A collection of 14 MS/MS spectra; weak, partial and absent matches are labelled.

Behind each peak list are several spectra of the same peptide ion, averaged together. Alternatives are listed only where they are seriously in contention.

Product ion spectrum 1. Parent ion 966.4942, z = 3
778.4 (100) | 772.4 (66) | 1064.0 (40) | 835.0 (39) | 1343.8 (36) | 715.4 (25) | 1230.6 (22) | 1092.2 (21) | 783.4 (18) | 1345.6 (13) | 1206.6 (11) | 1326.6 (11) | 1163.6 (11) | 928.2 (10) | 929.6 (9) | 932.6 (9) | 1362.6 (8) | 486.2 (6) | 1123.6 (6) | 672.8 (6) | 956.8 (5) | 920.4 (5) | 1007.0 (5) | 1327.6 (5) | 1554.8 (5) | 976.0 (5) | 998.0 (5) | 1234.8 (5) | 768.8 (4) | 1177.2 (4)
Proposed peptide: VIDSASPVYQAVIPSEIDQLGPADWAR
Confidence: low, 60%
Not ruled out: none in contention
What each peak is:
| m/z | ion |
|---|---|
| 486.2 | b5 |
| 715.4 | y6 |
| 768.8 | y14-H2O 2+ |
| 772.4 | y7 |
| 932.6 | b9 |
| 998.0 | b19-H2O 2+ |
| 1007.0 | b19 2+ |
| 1064.0 | b20 2+ |
| 1092.2 | b21 2+ |
| 1206.6 | y22 2+ |
| 1230.6 | b12 |
| 1326.6 | b25 2+ |
| 1343.8 | b13 |
| 1362.6 | b26 2+ |
| 1554.8 | y14 |

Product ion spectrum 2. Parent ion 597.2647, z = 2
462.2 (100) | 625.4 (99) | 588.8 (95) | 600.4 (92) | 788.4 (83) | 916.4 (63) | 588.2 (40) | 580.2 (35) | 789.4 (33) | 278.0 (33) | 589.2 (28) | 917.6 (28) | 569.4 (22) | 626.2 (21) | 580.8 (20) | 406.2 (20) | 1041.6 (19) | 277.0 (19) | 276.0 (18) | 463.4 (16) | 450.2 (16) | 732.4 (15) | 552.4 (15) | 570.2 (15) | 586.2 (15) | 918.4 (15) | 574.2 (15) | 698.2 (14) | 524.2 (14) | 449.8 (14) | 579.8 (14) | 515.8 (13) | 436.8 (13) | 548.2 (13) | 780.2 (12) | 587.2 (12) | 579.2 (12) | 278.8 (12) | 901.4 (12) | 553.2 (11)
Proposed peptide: YNQYYGETR
Confidence: high, 99%
Not ruled out: none in contention
Molecular formula: C53H72N14O18
Intensity explained: 48%
Taxon: Danio rerio
What each peak is:
| m/z | ion |
|---|---|
| 276.0 | y2 |
| 278.0 | b2 |
| 406.2 | b3 |
| 462.2 | y4 |
| 463.4 | y4 isotope |
| 515.8 | y8 2+ |
| 569.4 | b4 |
| 588.2 | precursor-H2O 2+ |
| 625.4 | y5 |
| 732.4 | b5 |
| 788.4 | y6 |
| 901.4 | b7-NH3 |
| 916.4 | y7 |
| 917.6 | y7 isotope |

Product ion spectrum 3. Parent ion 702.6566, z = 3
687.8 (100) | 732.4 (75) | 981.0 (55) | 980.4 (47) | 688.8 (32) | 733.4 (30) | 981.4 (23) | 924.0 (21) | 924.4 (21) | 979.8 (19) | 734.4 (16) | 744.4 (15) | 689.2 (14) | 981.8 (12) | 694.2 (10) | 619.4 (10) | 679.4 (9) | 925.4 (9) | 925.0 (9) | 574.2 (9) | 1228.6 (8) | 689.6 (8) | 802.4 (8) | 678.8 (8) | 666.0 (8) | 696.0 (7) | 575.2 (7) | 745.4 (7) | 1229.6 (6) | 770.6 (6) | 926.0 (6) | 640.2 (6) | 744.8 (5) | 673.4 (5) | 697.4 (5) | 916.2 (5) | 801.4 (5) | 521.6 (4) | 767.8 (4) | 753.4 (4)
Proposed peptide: VLC(+57.02)DMIPC(+57.02)GEEEVDQAIK
Confidence: fairly high, 90%
Not ruled out: none in contention
Molecular formula: C87H144N22O32S3
Intensity explained: 50%
Taxon: Danio rerio
What each peak is:
| m/z | ion |
|---|---|
| 574.2 | y5 |
| 619.4 | b5 |
| 673.4 | y6 |
| 678.8 | y12-H2O 2+ |
| 687.8 | y12 2+ |
| 732.4 | b6 |
| 733.4 | b6 isotope |
| 744.4 | y13 2+ |
| 802.4 | y7 |
| 924.0 | b16 2+ |
| 980.4 | b17 2+ |

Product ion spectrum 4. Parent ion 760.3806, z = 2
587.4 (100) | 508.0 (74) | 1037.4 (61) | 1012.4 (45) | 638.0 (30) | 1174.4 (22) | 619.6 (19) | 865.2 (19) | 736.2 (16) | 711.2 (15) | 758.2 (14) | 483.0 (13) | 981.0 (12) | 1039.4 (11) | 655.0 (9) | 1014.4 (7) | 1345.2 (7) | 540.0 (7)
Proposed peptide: VFVHGDELDGYLR
Confidence: high, 99%
Not ruled out: none in contention
Molecular formula: C69H102N18O21
Intensity explained: 81%
What each peak is:
| m/z | ion |
|---|---|
| 483.0 | b4 |
| 508.0 | y4 |
| 540.0 | b5 |
| 587.4 | y10 2+ |
| 655.0 | b6 |
| 711.2 | y12 2+ |
| 736.2 | y6 |
| 865.2 | y7 |
| 1012.4 | b9 |
| 1037.4 | y9 |
| 1174.4 | y10 |
| 1345.2 | b12 |

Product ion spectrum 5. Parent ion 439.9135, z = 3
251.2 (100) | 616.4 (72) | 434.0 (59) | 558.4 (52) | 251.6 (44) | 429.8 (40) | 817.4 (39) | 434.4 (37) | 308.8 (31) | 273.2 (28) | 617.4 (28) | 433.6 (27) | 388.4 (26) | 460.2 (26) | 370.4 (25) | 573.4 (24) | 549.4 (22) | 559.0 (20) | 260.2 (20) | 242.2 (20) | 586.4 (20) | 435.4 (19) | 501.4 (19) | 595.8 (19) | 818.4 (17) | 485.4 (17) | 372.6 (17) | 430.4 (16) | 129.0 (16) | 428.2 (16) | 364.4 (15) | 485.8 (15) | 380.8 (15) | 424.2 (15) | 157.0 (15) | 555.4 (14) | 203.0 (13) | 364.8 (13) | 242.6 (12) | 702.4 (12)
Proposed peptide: SDKEIEDLKIK
Confidence: high, 99%
Not ruled out: none in contention
Molecular formula: C57H100N14O21
Intensity explained: 62%
What each peak is:
| m/z | ion |
|---|---|
| 203.0 | b2 |
| 242.2 | y2-H2O |
| 251.2 | y4 2+ |
| 260.2 | y2 |
| 308.8 | y5 2+ |
| 364.4 | y6-H2O 2+ |
| 388.4 | y3 |
| 429.8 | y7 2+ |
| 434.0 | precursor-H2O 3+ |
| 460.2 | b4 |
| 501.4 | y4 |
| 549.4 | y9-H2O 2+ |
| 558.4 | y9 2+ |
| 573.4 | b5 |
| 586.4 | b10 2+ |
| 616.4 | y5 |
| 617.4 | y5 isotope |
| 702.4 | b6 |
| 817.4 | b7 |
| 818.4 | b7 isotope |

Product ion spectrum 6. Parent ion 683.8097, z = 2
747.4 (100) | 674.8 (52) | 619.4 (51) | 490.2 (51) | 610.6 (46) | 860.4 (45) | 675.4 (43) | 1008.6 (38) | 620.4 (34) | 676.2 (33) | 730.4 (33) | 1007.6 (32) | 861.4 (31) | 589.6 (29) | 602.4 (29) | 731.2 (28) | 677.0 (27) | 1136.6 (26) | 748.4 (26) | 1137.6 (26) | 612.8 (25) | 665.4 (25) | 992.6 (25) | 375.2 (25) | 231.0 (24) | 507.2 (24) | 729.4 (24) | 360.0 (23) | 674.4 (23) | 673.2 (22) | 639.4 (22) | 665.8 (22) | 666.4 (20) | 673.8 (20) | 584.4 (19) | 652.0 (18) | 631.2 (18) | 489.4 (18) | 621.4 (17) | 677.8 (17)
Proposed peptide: TEEFIQEDAER
Confidence: high, 99%
Not ruled out: none in contention
Molecular formula: C57H87N15O24
Intensity explained: 51%
Taxon: Danio rerio
What each peak is:
| m/z | ion |
|---|---|
| 231.0 | b2 |
| 360.0 | b3 |
| 375.2 | y3 |
| 489.4 | b4-H2O |
| 490.2 | y4 |
| 507.2 | b4 |
| 602.4 | b5-H2O or y5-NH3 |
| 619.4 | y5 |
| 674.8 | precursor-H2O 2+ |
| 729.4 | y6-H2O |
| 730.4 | b6-H2O or y6-NH3 |
| 747.4 | y6 |
| 860.4 | y7 |
| 861.4 | y7 isotope |
| 992.6 | b8 |
| 1007.6 | y8 |
| 1136.6 | y9 |

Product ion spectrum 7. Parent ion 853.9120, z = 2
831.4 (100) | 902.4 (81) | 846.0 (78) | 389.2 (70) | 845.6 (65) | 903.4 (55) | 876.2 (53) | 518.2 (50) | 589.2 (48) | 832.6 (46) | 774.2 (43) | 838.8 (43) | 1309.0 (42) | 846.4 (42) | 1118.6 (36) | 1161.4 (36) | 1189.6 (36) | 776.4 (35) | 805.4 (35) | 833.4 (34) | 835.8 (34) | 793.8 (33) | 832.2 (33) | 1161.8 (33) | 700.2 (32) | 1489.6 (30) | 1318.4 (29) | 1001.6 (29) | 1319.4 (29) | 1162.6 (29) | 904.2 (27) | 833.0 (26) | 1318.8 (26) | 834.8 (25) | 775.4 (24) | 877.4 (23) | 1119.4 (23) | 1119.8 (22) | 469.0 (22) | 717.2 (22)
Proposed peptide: VDAIFC(+57.02)VAGGQAEGNAK
Confidence: high, 99%
Not ruled out: none in contention
Molecular formula: C72H115N21O25S
Intensity explained: 46%
What each peak is:
| m/z | ion |
|---|---|
| 389.2 | y4 |
| 518.2 | y5 |
| 589.2 | y6 |
| 717.2 | y7 |
| 774.2 | y8 |
| 805.4 | b7 |
| 831.4 | y9 |
| 902.4 | y10 |
| 903.4 | y10 isotope |
| 1001.6 | y11 |
| 1118.6 | b11 |
| 1119.4 | b11 isotope |
| 1161.4 | y12 |
| 1189.6 | b12 |
| 1318.4 | b13 |
| 1489.6 | b15 |

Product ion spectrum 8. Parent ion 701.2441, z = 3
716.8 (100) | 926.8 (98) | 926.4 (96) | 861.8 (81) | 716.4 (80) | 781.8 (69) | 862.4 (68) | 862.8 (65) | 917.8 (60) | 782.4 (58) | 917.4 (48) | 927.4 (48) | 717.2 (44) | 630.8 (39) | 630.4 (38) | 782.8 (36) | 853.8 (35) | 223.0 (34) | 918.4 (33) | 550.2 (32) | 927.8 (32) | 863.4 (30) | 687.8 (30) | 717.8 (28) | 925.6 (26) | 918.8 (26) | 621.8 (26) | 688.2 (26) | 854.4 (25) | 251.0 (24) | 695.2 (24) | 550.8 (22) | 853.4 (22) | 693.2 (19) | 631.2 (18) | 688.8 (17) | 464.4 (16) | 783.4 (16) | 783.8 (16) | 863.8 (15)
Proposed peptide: SYEC(+57.02)MGDC(+57.02)GDMHSYM(+15.99)SR
Confidence: low, 55%
Not ruled out: SYEC(+57.02)MGDC(+57.02)GDM(+15.99)HSYMSR, low, 40%
What each peak is under the best match:
| m/z | ion |
|---|---|
| 223.0 | a2 |
| 251.0 | b2 |
| 464.4 | y7 2+ |
| 550.2 | y9 2+ |
| 630.4 | y10 2+ |
| 687.8 | y11 2+ |
| 695.2 | precursor-H2O 3+ |
| 716.4 | y12 2+ |
| 781.8 | y13 2+ |
| 861.8 | y14 2+ |
| 926.8 | y15 2+ |

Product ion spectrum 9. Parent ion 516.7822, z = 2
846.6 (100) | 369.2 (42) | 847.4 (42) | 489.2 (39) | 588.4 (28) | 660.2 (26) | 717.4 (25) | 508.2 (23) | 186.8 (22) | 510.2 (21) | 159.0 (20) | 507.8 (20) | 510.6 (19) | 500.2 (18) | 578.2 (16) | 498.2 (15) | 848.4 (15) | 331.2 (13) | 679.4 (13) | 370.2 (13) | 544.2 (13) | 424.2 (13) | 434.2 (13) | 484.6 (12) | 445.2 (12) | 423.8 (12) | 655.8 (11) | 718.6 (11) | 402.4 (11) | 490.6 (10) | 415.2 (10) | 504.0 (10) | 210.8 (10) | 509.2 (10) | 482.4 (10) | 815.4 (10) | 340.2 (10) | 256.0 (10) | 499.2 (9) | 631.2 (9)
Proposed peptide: SVEEVSALAK
Confidence: high, 99%
Not ruled out: none in contention
Molecular formula: C44H77N11O17
Intensity explained: 47%
Taxon: Danio rerio
What each peak is:
| m/z | ion |
|---|---|
| 159.0 | a2 |
| 331.2 | y3 |
| 423.8 | y8 2+ |
| 445.2 | b4 |
| 489.2 | y5 |
| 507.8 | precursor-H2O 2+ |
| 544.2 | b5 |
| 588.4 | y6 |
| 631.2 | b6 |
| 717.4 | y7 |
| 718.6 | y7 isotope |
| 815.4 | b8 |
| 846.6 | y8 |
| 847.4 | y8 isotope |

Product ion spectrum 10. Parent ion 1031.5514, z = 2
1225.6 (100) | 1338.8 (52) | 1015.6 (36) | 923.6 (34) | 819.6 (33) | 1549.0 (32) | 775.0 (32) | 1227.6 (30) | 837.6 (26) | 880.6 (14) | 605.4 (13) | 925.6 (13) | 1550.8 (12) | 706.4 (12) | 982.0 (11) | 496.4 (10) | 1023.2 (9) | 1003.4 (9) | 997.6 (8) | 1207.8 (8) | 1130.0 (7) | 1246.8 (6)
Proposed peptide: TDSPLPILPLPTPDVETEK
Confidence: fairly high, 90%
Not ruled out: none in contention
Molecular formula: C93H152N20O32
Intensity explained: 78%
What each peak is:
| m/z | ion |
|---|---|
| 496.4 | b5-H2O |
| 605.4 | y5 |
| 706.4 | b7-H2O |
| 775.0 | y14 2+ |
| 819.6 | b8-H2O |
| 837.6 | b8 |
| 923.6 | y17 2+ |
| 997.6 | y9-H2O |
| 1015.6 | y9 |
| 1207.8 | y11-H2O |
| 1225.6 | y11 |
| 1338.8 | y12 |
| 1549.0 | y14 |

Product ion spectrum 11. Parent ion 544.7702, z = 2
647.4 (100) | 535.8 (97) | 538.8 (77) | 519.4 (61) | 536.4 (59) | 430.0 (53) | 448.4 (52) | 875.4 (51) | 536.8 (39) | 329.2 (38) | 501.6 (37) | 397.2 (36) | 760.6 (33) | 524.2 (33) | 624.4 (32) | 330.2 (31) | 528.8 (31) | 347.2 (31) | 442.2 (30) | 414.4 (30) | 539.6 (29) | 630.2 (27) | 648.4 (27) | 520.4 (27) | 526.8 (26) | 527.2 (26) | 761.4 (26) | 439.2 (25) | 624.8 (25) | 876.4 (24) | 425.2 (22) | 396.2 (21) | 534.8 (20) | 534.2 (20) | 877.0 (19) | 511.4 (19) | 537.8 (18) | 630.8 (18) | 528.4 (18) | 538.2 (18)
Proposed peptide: VNDIQATGDR
Confidence: high, 99%
Not ruled out: none in contention
Molecular formula: C43H73N15O18
Intensity explained: 42%
What each peak is:
| m/z | ion |
|---|---|
| 329.2 | b3 |
| 347.2 | y3 |
| 425.2 | b4-NH3 |
| 442.2 | b4 |
| 448.4 | y4 |
| 519.4 | y5 |
| 520.4 | y5 isotope |
| 535.8 | precursor-H2O 2+ |
| 647.4 | y6 |
| 648.4 | y6 isotope |
| 760.6 | y7 |
| 875.4 | y8 |
| 876.4 | y8 isotope |

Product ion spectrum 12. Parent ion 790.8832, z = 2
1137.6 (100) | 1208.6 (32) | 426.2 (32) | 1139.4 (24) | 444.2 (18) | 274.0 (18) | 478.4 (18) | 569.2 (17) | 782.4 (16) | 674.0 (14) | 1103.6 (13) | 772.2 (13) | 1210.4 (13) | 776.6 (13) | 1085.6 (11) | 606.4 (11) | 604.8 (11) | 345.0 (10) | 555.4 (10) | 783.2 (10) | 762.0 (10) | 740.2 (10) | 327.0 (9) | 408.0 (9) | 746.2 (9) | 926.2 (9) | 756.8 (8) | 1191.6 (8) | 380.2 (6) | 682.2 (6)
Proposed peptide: TGDVAPDGQYVSPFK
Confidence: fairly high, 90%
Not ruled out: none in contention
Molecular formula: C71H105N17O24
Intensity explained: 59%
What each peak is:
| m/z | ion |
|---|---|
| 274.0 | b3 |
| 426.2 | b5-H2O |
| 444.2 | b5 |
| 478.4 | y4 |
| 569.2 | y10 2+ |
| 604.8 | y11 2+ |
| 740.2 | y6 or y14 2+ |
| 1085.6 | b11-H2O |
| 1103.6 | b11 |
| 1137.6 | y10 |
| 1191.6 | y11-NH3 |
| 1208.6 | y11 |

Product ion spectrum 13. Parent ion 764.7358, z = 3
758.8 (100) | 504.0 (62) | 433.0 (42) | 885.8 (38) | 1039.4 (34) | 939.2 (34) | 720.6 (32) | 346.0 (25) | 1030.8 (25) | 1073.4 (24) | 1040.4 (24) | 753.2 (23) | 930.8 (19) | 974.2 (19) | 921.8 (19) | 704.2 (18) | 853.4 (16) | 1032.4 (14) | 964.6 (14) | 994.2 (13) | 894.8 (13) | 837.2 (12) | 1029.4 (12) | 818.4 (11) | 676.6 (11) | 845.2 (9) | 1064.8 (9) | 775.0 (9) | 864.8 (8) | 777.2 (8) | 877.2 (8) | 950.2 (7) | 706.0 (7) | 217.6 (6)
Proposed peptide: TISLPLEVSSQTSSSATVASGAAK
Confidence: fairly high, 90%
Not ruled out: none in contention
Molecular formula: C96H166N26O38
Intensity explained: 67%
What each peak is:
| m/z | ion |
|---|---|
| 217.6 | y5 2+ |
| 346.0 | y4 |
| 433.0 | y5 |
| 504.0 | y6 |
| 676.6 | y15 2+ |
| 704.2 | y8 |
| 720.6 | y16 2+ |
| 758.8 | precursor-H2O 3+ |
| 845.2 | b17 2+ or y10-NH3 |
| 853.4 | b8 |
| 885.8 | b18-H2O 2+ |
| 894.8 | b18 2+ |
| 939.2 | y20 2+ |
| 974.2 | b20 2+ |
| 1039.4 | y22 2+ |
| 1073.4 | b23 2+ |

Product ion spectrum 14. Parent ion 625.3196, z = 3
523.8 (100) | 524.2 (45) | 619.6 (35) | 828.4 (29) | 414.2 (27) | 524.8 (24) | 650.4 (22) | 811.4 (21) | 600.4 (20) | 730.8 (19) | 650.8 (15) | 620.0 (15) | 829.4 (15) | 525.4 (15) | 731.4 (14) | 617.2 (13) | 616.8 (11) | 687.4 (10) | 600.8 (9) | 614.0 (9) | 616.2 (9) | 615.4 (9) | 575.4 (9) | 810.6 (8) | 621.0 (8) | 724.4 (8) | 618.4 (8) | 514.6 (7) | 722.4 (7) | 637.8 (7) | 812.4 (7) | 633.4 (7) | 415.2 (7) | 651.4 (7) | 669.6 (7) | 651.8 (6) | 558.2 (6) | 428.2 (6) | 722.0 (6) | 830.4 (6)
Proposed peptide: VLNTFGPVPDFSGEPAAR
Confidence: fairly high, 90%
Not ruled out: none in contention
Molecular formula: C85H128N22O26
Intensity explained: 58%
What each peak is:
| m/z | ion |
|---|---|
| 414.2 | y4 |
| 415.2 | y4 isotope |
| 428.2 | b4 |
| 523.8 | y10 2+ |
| 575.4 | b5 |
| 600.4 | y6 |
| 615.4 | b6-NH3 |
| 619.6 | precursor-H2O 3+ |
| 637.8 | b12 2+ |
| 650.4 | y13 2+ |
| 687.4 | y7 |
| 722.0 | b14-H2O 2+ |
| 730.8 | b14 2+ |
| 810.6 | b8-H2O |
| 811.4 | b8-NH3 |
| 812.4 | b8-NH3 isotope |
| 828.4 | b8 |
| 829.4 | b8 isotope |

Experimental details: Species sampled: Danio rerio. Peptide fragmentation: CID. Expect fragment mass errors of up to 0.5 m/z.